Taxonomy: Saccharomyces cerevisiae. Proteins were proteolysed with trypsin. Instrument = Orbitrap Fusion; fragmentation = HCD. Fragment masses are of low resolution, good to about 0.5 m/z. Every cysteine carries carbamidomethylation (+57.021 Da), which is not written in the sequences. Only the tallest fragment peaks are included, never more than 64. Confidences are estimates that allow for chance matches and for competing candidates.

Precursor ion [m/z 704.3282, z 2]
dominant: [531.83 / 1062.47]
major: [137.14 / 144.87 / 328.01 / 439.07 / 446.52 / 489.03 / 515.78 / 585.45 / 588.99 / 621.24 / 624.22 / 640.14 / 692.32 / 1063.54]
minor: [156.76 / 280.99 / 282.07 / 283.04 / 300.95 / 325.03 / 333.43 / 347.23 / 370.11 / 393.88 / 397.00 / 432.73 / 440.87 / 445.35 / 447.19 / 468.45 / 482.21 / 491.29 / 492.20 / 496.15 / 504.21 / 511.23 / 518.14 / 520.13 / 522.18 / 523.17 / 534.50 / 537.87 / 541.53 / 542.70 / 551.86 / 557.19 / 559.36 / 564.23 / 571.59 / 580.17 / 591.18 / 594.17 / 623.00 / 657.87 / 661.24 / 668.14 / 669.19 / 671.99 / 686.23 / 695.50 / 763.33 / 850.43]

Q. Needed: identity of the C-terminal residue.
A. Arginine (R).

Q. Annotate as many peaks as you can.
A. y4 at 522.18, y5 +V at 621.24, y6 +A at 692.32, y7 +A at 763.33, y8 +S at 850.43, y10 +PD at 1062.47, y10^2 at 531.83, b2 +SG at 144.87, y4-H2O at 504.21, b4-H2O at 328.01, parent-H2O^2 at 695.50, y10 M+1 at 1063.54

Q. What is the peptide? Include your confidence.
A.
1) SGSNPDSAAVEHAR[Label:13C(6)15N(4)] (confidence 99%)

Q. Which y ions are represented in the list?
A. y4, y5, y6, y7, y8 and y10.